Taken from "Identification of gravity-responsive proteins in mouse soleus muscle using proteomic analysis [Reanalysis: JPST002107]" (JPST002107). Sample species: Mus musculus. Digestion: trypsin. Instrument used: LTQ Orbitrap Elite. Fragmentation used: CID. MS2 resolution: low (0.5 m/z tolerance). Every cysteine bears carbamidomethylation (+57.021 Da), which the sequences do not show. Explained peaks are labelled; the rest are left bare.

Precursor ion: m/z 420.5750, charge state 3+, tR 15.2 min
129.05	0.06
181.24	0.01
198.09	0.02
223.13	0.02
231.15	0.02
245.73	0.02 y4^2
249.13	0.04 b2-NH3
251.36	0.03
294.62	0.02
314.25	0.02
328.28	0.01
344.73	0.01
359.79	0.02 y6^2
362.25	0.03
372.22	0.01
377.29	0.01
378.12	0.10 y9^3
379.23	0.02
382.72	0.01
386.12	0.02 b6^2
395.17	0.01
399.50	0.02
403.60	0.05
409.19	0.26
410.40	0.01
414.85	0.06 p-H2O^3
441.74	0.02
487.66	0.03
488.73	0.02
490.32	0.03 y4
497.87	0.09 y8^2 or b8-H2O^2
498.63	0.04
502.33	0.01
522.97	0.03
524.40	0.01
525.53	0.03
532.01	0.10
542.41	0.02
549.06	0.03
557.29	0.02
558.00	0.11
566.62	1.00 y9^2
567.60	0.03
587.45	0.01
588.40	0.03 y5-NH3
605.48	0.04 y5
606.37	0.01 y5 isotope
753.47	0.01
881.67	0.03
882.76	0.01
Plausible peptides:
- KHIYIDKNTK (near certain)
Modifications: none | Elemental formula: C57H94N16O16 | Calculated mass: 1258.7034 Da | Mass error: -0.2 ppm | Cleavages seen: 4 of 9 | Protein's organism: Mus musculus | Measured neutral mass: 1258.703 Da | Stretches of unproven order: H2-Y4, K7-K10